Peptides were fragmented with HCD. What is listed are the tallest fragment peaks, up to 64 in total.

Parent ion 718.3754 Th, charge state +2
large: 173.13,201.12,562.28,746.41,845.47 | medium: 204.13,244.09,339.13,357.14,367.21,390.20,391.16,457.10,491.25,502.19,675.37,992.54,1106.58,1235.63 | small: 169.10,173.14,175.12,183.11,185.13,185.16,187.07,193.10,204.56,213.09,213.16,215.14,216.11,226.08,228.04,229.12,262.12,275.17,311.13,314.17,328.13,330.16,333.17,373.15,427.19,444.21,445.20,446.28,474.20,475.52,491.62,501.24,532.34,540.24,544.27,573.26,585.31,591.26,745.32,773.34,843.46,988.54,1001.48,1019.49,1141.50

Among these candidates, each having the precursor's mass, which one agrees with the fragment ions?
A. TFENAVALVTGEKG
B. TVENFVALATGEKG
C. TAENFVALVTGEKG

TVENFVALATGEKG (B).

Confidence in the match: confident, 99%
Labelled peaks: y2 (204.13), y3 (333.17), y4 (390.20), y5 (491.25), y6 (562.28), y7 (675.37), y8 (746.41), y9 (845.47), y10 (992.54), y11 (1106.58), y12 (1235.63), b2 (201.12), b3 (330.16), b4 (444.21), y6-H2O (544.27), b2-H2O (183.11), b5-H2O (573.26), a2 (173.13), int. AL (185.13), int. GE (187.07), int. EN-H2O (226.08), int. VE (229.12), int. EN (244.09), int. NF (262.12), int. ENF-H2O (373.15), int. ENF (391.16)